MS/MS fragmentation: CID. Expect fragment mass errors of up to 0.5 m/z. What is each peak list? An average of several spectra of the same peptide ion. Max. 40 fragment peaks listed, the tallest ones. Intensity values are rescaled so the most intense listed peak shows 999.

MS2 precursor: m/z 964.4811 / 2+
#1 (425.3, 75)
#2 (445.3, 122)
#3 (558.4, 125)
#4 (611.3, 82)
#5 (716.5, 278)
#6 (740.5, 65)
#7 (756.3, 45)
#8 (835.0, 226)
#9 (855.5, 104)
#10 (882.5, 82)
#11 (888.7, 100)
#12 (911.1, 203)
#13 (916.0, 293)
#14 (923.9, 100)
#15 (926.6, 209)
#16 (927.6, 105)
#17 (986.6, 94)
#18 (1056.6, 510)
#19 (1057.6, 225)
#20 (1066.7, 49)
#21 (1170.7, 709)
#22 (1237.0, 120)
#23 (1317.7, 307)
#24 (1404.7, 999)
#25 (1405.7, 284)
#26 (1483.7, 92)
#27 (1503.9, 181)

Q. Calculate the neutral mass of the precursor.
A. Computed: 1926.948 Da. Method: (m/z − 1.00728) × 2.

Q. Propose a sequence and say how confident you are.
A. GYGFVSFNNPESALNAIK 0.99

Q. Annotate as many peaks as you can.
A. 445.3: y4, 558.4: y5 +L, 716.5: y7 +SA, 1056.6: y10 +NPE, 1170.7: y11 +N, 1317.7: y12 +F, 1404.7: y13 +S, 1503.9: y14 +V, 425.3: b4, 611.3: b6 +VS, 986.6: b9 +FNN, 1483.7: b14, 740.5: b7-H2O, 855.5: b8-NH3, 1057.6: y10+i, 1405.7: y13+i

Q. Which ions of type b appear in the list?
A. b4, b6, b9 and b14.

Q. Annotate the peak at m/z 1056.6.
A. Ion: y10. m/z: 1056.6. Corresponds to the last 10 residues (NPESALNAIK), charge 1+.

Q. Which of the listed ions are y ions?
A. y4, y5, y7, y10, y11, y12, y13 and y14.